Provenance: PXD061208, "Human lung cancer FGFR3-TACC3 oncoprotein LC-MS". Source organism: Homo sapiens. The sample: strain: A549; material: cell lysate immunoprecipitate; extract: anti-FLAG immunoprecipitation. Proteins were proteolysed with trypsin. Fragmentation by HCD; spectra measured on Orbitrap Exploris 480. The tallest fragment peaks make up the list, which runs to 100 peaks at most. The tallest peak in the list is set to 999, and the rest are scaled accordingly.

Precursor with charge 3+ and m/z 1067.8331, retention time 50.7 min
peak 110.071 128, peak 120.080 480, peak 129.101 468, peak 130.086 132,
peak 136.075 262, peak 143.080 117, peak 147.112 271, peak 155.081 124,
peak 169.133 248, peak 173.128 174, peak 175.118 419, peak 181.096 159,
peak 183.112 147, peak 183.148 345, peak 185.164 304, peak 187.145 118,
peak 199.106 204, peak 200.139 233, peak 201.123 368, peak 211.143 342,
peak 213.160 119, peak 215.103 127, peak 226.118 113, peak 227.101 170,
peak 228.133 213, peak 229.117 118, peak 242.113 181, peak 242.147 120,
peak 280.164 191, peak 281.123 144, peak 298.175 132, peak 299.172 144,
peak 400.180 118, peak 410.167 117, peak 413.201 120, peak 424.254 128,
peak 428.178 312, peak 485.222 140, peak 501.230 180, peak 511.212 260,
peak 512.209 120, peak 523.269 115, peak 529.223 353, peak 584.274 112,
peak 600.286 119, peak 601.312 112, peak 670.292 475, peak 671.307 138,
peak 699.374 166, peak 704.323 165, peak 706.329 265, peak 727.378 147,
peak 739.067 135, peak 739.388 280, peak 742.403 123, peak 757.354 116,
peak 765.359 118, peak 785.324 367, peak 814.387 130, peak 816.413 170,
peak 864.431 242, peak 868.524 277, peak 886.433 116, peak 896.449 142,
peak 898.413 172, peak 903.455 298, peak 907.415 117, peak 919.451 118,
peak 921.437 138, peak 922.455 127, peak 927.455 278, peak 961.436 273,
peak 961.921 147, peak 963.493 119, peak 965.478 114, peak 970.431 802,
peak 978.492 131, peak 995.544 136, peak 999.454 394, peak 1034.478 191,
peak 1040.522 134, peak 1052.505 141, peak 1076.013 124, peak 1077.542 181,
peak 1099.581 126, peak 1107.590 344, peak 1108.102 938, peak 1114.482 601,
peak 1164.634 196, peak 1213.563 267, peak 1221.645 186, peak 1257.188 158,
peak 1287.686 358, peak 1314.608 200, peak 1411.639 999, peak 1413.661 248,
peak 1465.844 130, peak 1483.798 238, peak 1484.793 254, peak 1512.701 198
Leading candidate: QVLTSSFASMPLPGSGETPTVDTIDSYMNR (prob. 90%)
Formula: C137H217N35O49S2 | Monoisotopic mass: 3200.5006 Da | Share of listed intensity explained: 40% | Bonds covered: 13 of 29 | Protein: High mobility group protein 20A (HMG20A, Q9NP66) | Protein positions: 290-319
Identified fragments: 120.080 = immonium F, 136.075 = immonium Y, 175.118 = y1, 200.139 = a2, 228.133 = b2, 242.113 = int. PGS, 280.164 = int. PTV-H2O, 298.175 = int. PTV, 413.201 = int. PTVD, 424.254 = b4-H2O, 428.178 = int. PGSGE, 529.223 = int. PGSGET, 670.292 = y5, 706.329 = y12(2+), 785.324 = y6, 816.413 = b8-H2O, 898.413 = y7, 903.455 = b9-H2O, 961.436 = y18-H2O(2+), 961.921 = y18-NH3(2+), 970.431 = y18(2+), 999.454 = y8, 1034.478 = b10-H2O, 1052.505 = b10, 1114.482 = y9, 1213.563 = y10, 1314.608 = y11, 1411.639 = y12, 1512.701 = y13